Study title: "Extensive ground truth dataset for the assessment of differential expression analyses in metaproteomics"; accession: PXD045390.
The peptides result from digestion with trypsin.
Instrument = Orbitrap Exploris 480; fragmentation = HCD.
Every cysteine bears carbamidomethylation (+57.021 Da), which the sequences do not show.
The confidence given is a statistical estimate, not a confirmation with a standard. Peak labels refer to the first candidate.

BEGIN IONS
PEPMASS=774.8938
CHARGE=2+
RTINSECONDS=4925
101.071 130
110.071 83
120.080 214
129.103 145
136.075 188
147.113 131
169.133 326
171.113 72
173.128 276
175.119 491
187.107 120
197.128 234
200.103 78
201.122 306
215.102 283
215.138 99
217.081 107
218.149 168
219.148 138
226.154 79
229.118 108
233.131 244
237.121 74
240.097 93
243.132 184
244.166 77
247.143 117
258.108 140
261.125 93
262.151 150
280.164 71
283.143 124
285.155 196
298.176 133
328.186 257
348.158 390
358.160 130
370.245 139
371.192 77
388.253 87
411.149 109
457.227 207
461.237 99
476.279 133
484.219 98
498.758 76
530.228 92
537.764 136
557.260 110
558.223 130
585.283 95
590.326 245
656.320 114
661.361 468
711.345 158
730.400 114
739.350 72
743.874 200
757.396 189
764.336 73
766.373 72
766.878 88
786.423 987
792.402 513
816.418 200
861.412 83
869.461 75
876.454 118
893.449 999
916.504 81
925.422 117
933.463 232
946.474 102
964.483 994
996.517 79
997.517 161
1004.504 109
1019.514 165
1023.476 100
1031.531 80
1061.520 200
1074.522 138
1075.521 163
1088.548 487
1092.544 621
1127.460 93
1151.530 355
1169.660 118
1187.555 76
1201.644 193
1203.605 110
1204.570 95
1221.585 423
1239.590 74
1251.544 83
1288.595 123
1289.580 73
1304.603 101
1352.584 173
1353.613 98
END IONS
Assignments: 175.12 = y1 +R | 262.15 = y2 +S | 476.28 = y4 +TL | 590.33 = y5 +N | 661.36 = y6 +A | 792.40 = y7 +M | 893.45 = y8 +T | 964.48 = y9 +A | 1092.54 = y10 +Q | 1221.59 = y11 +E | 215.10 = b2 +VD | 328.19 = b3 +I | 457.23 = b4 +E | 585.28 = b5 +Q | 656.32 = b6 +A | 946.47 = y9-H2O | 1074.52 = y10-H2O | 1075.52 = y10-NH3 | 537.76 = y10-H2O(2+) | 1204.57 = y11-NH3 | 187.11 = a2 | 766.37 = parent-NH3(2+) | 358.16 = internal-DIE | 371.19 = internal-IEQ | 101.07 = immonium Q | 766.88 = parent-NH3(2+)+i
Candidate: VDIEQATMANTLSR - 0.90
PTMs: none | Chemical formula: C63H109N19O24S | Monoisotopic mass: 1547.7614 Da | Mass error: +7.5 ppm | Explained intensity: 39% | Backbone bonds with an ion: 11 of 13 | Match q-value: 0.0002 | Observed mass: 1547.773 Da | Stretches of unproven order: V1-D2, T11-L12
Likely interfering peptide: TVM[+15.9949]IGDSVNDIAVAK (2+), giving 147.11 = y1 | 201.12 = b2 | 218.15 = y2 | 348.16 = b3 | 388.25 = y4 | 916.50 = y9 | 1031.53 = y10 | 1088.55 = y11 | 1201.64 = y12